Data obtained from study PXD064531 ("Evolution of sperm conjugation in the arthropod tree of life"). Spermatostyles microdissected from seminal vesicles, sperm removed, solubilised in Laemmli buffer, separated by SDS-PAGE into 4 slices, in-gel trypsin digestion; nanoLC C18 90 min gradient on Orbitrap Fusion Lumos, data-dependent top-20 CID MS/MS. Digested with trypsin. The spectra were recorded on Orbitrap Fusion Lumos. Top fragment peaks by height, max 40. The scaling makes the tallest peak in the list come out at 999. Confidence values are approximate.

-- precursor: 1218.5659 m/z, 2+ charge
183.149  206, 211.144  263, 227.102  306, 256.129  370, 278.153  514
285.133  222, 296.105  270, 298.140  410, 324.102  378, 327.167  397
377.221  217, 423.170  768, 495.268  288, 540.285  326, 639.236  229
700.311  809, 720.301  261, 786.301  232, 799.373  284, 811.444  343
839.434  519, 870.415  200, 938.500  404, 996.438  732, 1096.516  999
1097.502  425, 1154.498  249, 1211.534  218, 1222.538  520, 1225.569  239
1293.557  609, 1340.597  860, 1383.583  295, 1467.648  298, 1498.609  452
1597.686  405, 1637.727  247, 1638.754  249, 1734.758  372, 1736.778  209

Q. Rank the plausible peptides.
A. VSSAPIFHVN[Deamidated]GDDPEAVC[Carbamidomethyl]YVMK (99%)

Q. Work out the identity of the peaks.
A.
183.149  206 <int PI-28>, 211.144  263 <int PI>, 227.102  306 <int PE>, 256.129  370 <b3-18>, 278.153  514 <y2>
285.133  222 <int FH>, 296.105  270 <int C[Carbamidomethyl]Y-28>, 298.140  410 <int PEA>, 324.102  378 <int C[Carbamidomethyl]Y>, 327.167  397 <b4-18>
377.221  217 <y3>, 423.170  768 <int VC[Carbamidomethyl]Y>, 495.268  288 <int PIFH>, 540.285  326 <y4>, 639.236  229 <unknown>
700.311  809 <y5>, 720.301  261 <int PEAVC[Carbamidomethyl]Y>, 786.301  232 <unknown>, 799.373  284 <y6>, 811.444  343 <a8>
839.434  519 <b8>, 870.415  200 <y7>, 938.500  404 <b9>, 996.438  732 <unknown>, 1096.516  999 <y9>
1097.502  425 <unknown>, 1154.498  249 <unknown>, 1211.534  218 <y10>, 1222.538  520 <unknown>, 1225.569  239 <b12>
1293.557  609 <unknown>, 1340.597  860 <b13>, 1383.583  295 <y12>, 1467.648  298 <unknown>, 1498.609  452 <y13>
1597.686  405 <y14>, 1637.727  247 <b16>, 1638.754  249 <unknown>, 1734.758  372 <y15>, 1736.778  209 <b17>

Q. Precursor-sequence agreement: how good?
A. The expected m/z is 1218.5641, making the error +1.4 ppm.

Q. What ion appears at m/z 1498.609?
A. The ion observed at m/z 1498.609 is y13. It represents the last 13 residues (NGDDPEAVCYVMK), charge 1+.

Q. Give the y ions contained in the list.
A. y2, y3, y4, y5, y6, y7, y9, y10, y12, y13, y14 and y15.